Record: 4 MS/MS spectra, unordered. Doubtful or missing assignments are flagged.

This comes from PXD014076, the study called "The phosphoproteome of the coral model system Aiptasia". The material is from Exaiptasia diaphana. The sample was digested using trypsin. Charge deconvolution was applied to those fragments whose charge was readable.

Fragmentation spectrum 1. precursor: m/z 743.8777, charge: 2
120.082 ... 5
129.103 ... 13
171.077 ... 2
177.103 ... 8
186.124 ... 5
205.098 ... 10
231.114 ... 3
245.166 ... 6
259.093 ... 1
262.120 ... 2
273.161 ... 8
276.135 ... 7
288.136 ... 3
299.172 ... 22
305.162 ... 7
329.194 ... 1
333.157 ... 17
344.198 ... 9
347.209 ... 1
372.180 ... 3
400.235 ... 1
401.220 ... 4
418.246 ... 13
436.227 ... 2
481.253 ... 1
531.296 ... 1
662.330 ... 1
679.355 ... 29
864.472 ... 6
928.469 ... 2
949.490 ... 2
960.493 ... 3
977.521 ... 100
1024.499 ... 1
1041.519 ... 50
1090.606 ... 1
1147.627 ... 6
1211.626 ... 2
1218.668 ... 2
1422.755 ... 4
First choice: GFAGLP(+15.99)GKP(+15.99)GPM(+15.99)GPR
Assignment confidence: low
Not ruled out: GFAGLP(+15.99)GKP(+15.99)GP(+15.99)MGPR [very low]
Matched peaks, assuming the first: {"y(3)": 329.194, "y(7)(2+)": 372.180, "y(8)(2+)": 436.227, "y(9)": 928.469, "y(10)": 1041.519, "y(12)": 1211.626, "b(2)": 205.098, "b(3)": 276.135, "b(4)": 333.157, "y(7)-CH4SO": 679.355, "y(9)-CH4SO": 864.472, "y(10)-CH4SO": 977.521, "y(10)-NH3": 1024.499, "y(11)-CH4SO": 1090.606, "y(12)-CH4SO": 1147.627, "y(13)-CH4SO": 1218.668, "a(2)": 177.103, "a(4)": 305.162, "int P(+15.99)GK": 299.172, "F immonium": 120.082}

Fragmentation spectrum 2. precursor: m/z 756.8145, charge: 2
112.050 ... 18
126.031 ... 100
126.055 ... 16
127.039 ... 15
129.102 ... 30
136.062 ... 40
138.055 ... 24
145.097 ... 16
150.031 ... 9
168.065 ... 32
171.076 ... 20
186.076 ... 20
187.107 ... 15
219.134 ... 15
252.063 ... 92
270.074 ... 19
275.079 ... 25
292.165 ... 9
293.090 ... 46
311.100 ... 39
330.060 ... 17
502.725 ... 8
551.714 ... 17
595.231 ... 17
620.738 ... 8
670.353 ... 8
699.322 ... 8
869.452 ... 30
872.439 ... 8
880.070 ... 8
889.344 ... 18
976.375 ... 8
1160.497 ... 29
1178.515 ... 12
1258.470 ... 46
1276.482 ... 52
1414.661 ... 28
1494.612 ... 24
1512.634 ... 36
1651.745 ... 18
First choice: KYTSS(+79.97)GGQSSGSSVT
Assignment confidence: very low
Not ruled out: KYTS(+79.97)SGGQSSGSSVT [very low]; KYT(+79.97)SSGGQSSGSSVT [very low]
Matched peaks, assuming the first: {"y(2)": 219.134, "b(2)": 292.165, "b(8)": 889.344, "b(9)": 976.375, "b(11)-H2O(2+)": 551.714, "b(12)-H2O(2+)": 595.231, "b(13)-H2O": 1276.482}

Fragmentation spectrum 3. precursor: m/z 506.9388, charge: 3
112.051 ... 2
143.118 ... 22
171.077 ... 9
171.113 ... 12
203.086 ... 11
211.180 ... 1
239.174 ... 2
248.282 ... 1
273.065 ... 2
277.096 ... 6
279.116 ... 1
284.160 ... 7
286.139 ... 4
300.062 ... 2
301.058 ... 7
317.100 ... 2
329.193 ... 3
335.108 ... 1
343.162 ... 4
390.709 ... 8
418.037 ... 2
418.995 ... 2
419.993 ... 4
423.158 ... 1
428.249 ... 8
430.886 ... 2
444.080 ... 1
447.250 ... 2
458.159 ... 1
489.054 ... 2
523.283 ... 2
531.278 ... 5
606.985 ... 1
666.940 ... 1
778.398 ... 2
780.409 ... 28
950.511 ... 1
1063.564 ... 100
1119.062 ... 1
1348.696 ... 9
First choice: GLDGIP(+15.99)GLP(+15.99)GH(+15.99)KGPR
Assignment confidence: low
Not ruled out: GLDGIP(+15.99)GLP(+15.99)GHKGP(+15.99)R [very low]
Matched peaks, assuming the first: {"y(3)": 329.193, "y(7)": 780.409, "y(7)(2+)": 390.709, "y(8)(2+)": 447.250, "y(9)": 950.511, "y(10)": 1063.564, "y(13)": 1348.696, "b(2)": 171.113, "b(3)": 286.139, "b(4)": 343.162, "a(2)": 143.118, "int P(+15.99)G": 171.077, "int GIP(+15.99)": 284.160}

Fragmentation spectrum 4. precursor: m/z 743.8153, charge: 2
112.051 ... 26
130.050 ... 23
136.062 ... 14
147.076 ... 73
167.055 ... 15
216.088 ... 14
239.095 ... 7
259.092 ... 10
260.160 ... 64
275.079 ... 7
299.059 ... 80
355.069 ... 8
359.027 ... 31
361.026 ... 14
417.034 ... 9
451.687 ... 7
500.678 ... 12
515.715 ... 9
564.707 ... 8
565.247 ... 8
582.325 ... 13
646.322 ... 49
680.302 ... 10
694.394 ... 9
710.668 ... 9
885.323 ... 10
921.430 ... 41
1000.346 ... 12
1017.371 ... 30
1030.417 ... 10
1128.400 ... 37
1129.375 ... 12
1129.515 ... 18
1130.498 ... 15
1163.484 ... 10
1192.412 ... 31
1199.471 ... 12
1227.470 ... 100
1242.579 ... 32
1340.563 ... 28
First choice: RIS(+79.97)ADDM(+15.99)DQVLQ
Assignment confidence: high
Matched peaks: {"y(1)": 147.076, "y(2)": 260.160, "b(7)": 885.323, "b(8)": 1000.346, "b(8)(2+)": 500.678, "b(9)": 1128.400, "b(9)(2+)": 564.707, "b(10)": 1227.470, "b(11)": 1340.563, "y(1)-NH3": 130.050, "b(8)-H3PO4(2+)": 451.687, "b(9)-H3PO4": 1030.417, "b(9)-H3PO4(2+)": 515.715, "b(10)-H3PO4": 1129.515, "b(10)-H3PO4(2+)": 565.247, "b(11)-H3PO4": 1242.579, "a(10)": 1199.471}